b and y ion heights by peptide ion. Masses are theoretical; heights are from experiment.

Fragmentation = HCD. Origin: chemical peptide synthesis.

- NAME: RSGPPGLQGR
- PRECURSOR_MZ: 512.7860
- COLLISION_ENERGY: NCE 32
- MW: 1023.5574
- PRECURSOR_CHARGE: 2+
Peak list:
175.119/60 y(1)
495.267/20 b(5)
552.289/40 b(6)
665.373/60 b(7)
781.432/40 y(8)
793.432/40 b(8)
850.453/40 b(9)
868.464/100 y(9)

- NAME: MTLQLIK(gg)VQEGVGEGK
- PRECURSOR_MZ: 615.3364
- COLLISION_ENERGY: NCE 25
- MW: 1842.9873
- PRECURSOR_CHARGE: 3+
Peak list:
147.113/4 y(1)
204.134/23 y(2)
233.095/55 b(2)
333.177/3 y(3)
346.180/8 b(3)
390.198/39 y(4)
402.198/10 y(8)²⁺
451.733/14 y(9)²⁺
471.776/6 b(7)²⁺
474.238/27 b(4)
489.267/12 y(5)
521.310/3 b(8)²⁺
546.288/66 y(6)
572.801/84 y(10)²⁺
585.339/4 b(9)²⁺
587.322/38 b(5)
629.344/78 y(11)²⁺
649.860/5 b(10)²⁺
675.331/71 y(7)
678.371/2 b(11)²⁺
685.886/75 y(12)²⁺
700.406/30 b(6)
749.915/49 y(13)²⁺
756.416/2 b(13)²⁺
803.389/67 y(8)
806.457/100 y(14)²⁺
856.981/60 y(15)²⁺
902.458/54 y(9)
942.544/13 b(7)
1041.613/5 b(8)
1144.596/26 y(10)
1257.680/9 y(11)
1370.764/5 y(12)

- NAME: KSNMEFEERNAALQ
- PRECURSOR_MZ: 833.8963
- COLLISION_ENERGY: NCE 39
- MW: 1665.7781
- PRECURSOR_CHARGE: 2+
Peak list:
147.076/100 y(1)
216.134/10 b(2)
260.160/30 y(2)
330.177/11 b(3)
590.260/5 b(5)
633.283/8 b(10)²⁺
668.801/8 b(11)²⁺
672.379/30 y(6)
801.421/44 y(7)
930.464/18 y(8)
1077.532/52 y(9)
1206.575/25 y(10)
1337.615/10 y(11)
1451.658/7 y(12)
1538.690/10 y(13)

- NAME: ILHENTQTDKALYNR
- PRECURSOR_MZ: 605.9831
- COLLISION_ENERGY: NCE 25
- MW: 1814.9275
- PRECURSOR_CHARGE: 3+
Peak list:
227.175/9 b(2)
364.234/18 b(3)
382.724/9 y(6)²⁺
565.309/9 y(4)
605.315/18 y(10)²⁺
626.320/9 b(11)²⁺
636.346/18 y(5)
662.336/18 y(11)²⁺
726.857/55 y(12)²⁺
795.387/100 y(13)²⁺

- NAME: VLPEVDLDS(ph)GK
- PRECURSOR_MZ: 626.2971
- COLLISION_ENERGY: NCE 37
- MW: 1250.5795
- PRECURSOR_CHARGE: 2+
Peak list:
147.113/100 y(1)
204.134/30 y(2)
213.160/51 b(2)
520.221/16 y(9)²⁺
599.244/27 y(5)
714.271/25 y(6)
813.339/41 y(7)
1039.434/20 y(9)

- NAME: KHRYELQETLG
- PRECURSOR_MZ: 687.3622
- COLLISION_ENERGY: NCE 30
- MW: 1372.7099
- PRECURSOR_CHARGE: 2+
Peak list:
189.123/18 y(2)
266.161/3 b(2)
290.171/6 y(3)
414.230/7 b(6)²⁺
422.262/4 b(3)
478.259/27 b(7)²⁺
542.780/45 b(8)²⁺
547.272/2 y(5)
593.304/100 b(9)²⁺
623.315/5 y(10)²⁺
649.846/55 b(10)²⁺
714.368/15 b(5)
827.452/18 b(6)
955.511/19 b(7)
1084.553/21 b(8)
1108.563/7 y(9)
1185.601/7 b(9)
1245.622/7 y(10)

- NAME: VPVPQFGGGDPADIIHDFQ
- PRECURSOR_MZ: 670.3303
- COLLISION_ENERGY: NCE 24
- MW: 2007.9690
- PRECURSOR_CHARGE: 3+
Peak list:
147.076/44 y(1)
197.128/4 b(2)
294.145/6 y(2)
296.197/8 b(3)
386.703/3 y(6)²⁺
444.217/3 y(7)²⁺
521.308/7 b(5)
528.261/100 y(9)²⁺
546.231/13 y(4)
659.315/27 y(5)
668.377/8 b(6)
725.398/4 b(7)
772.399/17 y(6)
800.910/3 b(16)²⁺
839.441/5 b(9)
857.397/3 y(16)²⁺
858.423/14 b(17)²⁺
887.426/43 y(7)
931.957/26 b(18)²⁺
954.468/100 b(10)
955.458/40 y(18)²⁺
958.463/13 y(8)
1055.516/18 y(9)
1237.585/11 b(13)